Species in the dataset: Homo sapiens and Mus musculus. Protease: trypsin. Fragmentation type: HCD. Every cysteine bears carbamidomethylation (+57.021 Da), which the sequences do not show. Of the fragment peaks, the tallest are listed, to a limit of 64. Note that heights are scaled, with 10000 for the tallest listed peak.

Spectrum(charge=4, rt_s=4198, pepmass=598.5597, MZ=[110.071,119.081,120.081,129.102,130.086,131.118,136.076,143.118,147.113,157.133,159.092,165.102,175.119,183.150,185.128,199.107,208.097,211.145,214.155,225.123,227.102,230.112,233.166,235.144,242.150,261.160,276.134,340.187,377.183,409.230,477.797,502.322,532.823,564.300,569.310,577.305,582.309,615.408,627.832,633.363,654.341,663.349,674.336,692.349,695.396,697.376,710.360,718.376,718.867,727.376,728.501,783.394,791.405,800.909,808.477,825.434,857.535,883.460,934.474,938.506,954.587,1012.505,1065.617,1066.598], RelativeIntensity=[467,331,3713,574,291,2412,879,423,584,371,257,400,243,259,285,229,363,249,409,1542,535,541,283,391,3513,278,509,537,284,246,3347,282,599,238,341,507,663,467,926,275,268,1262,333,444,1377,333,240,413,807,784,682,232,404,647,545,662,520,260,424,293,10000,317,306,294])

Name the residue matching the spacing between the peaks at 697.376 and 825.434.
The peaks are 128.058 apart, matching glutamine (Q) with residue mass 128.059.

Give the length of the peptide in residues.
Number of residues: 20.

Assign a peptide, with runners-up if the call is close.
TQFLMAVFQATSQIQQHERK, confident

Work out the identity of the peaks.
147.113 → y(1)
569.310 → y(4)
697.376 → y(5)
825.434 → y(6)
938.506 → y(7)
577.305 → y(9) 2+
627.832 → y(10) 2+
663.349 → y(11) 2+
727.376 → y(12) 2+
800.909 → y(13) 2+
230.112 → b(2)
377.183 → b(3)
692.349 → b(6)
791.405 → b(7)
129.102 → y(1)-H2O
130.086 → y(1)-NH3
340.187 → y(5)-H2O 2+
654.341 → y(11)-H2O 2+
718.376 → y(12)-H2O 2+
718.867 → y(12)-NH3 2+
674.336 → b(6)-H2O
110.071 → imm H
120.081 → imm F
Likely interfering peptide: IQPEILELIK (2+), giving b(2) 242.150, y(4) 502.322, y(5) 615.408, y(7) 857.535, y(8) 954.587